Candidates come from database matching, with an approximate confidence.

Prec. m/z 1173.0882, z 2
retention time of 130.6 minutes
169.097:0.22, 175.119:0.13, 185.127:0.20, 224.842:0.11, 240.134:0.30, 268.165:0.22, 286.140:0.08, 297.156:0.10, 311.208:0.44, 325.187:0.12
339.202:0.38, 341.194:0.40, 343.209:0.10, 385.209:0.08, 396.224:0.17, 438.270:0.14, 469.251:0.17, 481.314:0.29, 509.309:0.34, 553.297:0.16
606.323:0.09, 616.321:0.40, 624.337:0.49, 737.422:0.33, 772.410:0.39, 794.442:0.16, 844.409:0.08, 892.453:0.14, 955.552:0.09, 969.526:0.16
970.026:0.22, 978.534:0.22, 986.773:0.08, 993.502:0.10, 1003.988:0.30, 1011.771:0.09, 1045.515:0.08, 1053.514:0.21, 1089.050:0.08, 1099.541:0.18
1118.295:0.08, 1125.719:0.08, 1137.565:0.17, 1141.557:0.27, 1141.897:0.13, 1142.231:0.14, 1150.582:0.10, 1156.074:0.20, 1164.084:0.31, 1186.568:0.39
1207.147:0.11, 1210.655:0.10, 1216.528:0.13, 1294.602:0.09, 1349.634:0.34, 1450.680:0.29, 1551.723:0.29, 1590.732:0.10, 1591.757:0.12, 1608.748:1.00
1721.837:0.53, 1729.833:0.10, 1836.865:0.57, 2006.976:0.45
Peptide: APAVGIDLGTTYSC[Nethylmaleimide]VGVFQHGK
Match probability: 0.99
Lower-ranked matches: -
Modifications: N-ethylmaleimide on C14
Elemental formula: C105H161N27O32S
Calculated mass: 2344.1522 Da
Matched intensity: 77%
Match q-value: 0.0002
From protein: Heat shock 70 kDa protein cognate 4 (Hsc70-4, P11147)
Protein's organism: Drosophila melanogaster
What each peak is:
mz,ion
169.097,b2
240.134,b3
268.165,PAV internal
286.140,GID internal
311.208,a4
325.187,PAVG internal
339.202,b4
341.194,y3
385.209,VGID internal
396.224,b5
438.270,PAVGI internal
469.251,y4
481.314,a6
509.309,b6
553.297,PAVGID internal
606.323,b7-H2O
616.321,y5
624.337,b7
737.422,b8
772.410,y7
794.442,b9
978.534,b11-H2O
1003.988,y18++
1053.514,y19++
1089.050,y20++
1099.541,y9
1137.565,y21++
1164.084,p-H2O++
1186.568,y10
1349.634,y11
1450.680,y12
1551.723,y13
1590.732,y14-H2O
1608.748,y14
1721.837,y15
1729.833,b17
1836.865,y16
2006.976,y18

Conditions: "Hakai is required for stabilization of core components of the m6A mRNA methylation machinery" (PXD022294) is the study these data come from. The sample was sourced from Drosophila melanogaster. Sample conditions: strain: S2R+; material: cells; silac mix: Hakai knockdown (heavy) vs lacZ control knockdown (light), forward. Protease used: trypsin. Instrument: Q Exactive Plus (fragmentation by HCD).